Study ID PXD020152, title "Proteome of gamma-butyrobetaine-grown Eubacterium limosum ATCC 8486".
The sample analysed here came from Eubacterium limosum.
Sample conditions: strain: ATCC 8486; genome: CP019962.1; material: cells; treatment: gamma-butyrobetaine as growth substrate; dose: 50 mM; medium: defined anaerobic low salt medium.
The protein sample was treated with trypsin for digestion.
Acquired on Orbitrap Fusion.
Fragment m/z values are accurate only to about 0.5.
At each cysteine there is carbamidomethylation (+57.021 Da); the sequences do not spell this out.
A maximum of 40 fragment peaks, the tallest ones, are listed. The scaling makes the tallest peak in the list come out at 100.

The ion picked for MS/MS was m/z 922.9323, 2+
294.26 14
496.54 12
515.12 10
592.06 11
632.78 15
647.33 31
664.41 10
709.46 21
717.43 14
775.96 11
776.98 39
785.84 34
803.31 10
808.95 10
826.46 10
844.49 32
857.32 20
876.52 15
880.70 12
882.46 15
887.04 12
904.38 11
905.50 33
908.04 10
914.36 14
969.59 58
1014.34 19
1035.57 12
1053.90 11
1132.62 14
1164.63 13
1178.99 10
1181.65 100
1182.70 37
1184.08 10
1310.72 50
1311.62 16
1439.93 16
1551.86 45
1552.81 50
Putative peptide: YELEEPDFLGDKDFK
Reliability: 99%
Mods: none
Chemical formula: C85H121N17O29
Monoisotopic mass: 1843.8516 Da
Precursor mass error: -0.8 ppm
Matched intensity: 55%
Backbone bonds with an ion: 7 of 14
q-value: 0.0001
Measured neutral mass: 1843.850 Da
Order not fixed by the main ion series: Y1-E2, P6-D7, F8-L9, G10-D13, F14-K15
Fragment assignments:
y2: 294.26
y6: 709.46
y8: 969.59
y10: 1181.65
y11: 1310.72
y12: 1439.93
y13: 1552.81
y13++: 776.98
b5: 664.41
b7: 876.52
b13: 1551.86
y10-NH3: 1164.63
y10 M+1: 1182.70
y11 M+1: 1311.62